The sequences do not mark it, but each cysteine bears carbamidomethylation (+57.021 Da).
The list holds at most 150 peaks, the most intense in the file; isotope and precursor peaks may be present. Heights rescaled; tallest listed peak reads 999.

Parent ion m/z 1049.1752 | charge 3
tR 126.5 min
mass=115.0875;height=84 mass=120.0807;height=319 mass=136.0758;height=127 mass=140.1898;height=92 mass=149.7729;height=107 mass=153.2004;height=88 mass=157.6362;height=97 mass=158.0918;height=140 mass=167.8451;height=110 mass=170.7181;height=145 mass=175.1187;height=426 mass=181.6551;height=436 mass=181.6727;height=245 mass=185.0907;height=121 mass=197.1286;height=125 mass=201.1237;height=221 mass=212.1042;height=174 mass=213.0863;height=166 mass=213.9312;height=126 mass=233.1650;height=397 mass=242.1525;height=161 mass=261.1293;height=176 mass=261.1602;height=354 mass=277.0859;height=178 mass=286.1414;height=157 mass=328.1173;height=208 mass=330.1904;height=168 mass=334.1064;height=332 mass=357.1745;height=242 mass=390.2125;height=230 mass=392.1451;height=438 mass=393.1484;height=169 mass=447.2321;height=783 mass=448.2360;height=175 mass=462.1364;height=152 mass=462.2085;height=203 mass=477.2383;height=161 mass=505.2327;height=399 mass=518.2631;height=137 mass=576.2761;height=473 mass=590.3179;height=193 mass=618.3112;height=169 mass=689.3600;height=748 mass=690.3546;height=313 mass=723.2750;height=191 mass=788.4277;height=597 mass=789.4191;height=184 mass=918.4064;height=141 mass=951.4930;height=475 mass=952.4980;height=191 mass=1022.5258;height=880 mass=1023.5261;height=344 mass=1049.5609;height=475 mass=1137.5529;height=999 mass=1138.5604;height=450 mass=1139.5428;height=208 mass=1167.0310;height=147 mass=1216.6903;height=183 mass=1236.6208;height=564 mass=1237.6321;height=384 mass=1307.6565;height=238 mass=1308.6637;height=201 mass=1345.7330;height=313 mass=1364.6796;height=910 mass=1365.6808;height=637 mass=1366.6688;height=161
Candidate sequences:
  LFEDIQTVGEM[+15.9949]LM[+15.9949]ELGAVDAYVLEGGSAR | 99%
Calculated mass: 3144.4995 Da
Precursor mass error: +1.4 ppm
Explained intensity: 73%
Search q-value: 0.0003
Taxon: Mycobacterium tuberculosis
Measured neutral mass: 3144.504 Da
Marked peaks:
120.0807: Imm-F
136.0758: Imm-Y
158.0918: y1-17
175.1187: y1
201.1237: internal-TV
233.1650: a2
242.1525: internal-IQ
261.1293: internal-M[+15.9949]L
261.1602: b2
277.0859: internal-EM[+15.9949]
286.1414: internal-VGE
334.1064: internal-GEM[+15.9949]
357.1745: internal-DIQ
390.2125: y4
392.1451: internal-FED
393.1484: internal-FED M+1
447.2321: y5
448.2360: y5 M+1
477.2383: a4
505.2327: b4
576.2761: y6
590.3179: a5
618.3112: b5
689.3600: y7
788.4277: y8
951.4930: y9
952.4980: y9 M+1
1022.5258: y10
1023.5261: y10 M+1
1137.5529: y11
1138.5604: y11 M+1
1236.6208: y12
1237.6321: y12 M+1
1307.6565: y13
1308.6637: y13 M+1
1364.6796: y14
1365.6808: y14 M+1

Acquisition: The analysed material came from Mycobacterium tuberculosis H37Rv. Protein digestion was performed with trypsin. The data come from Orbitrap Eclipse.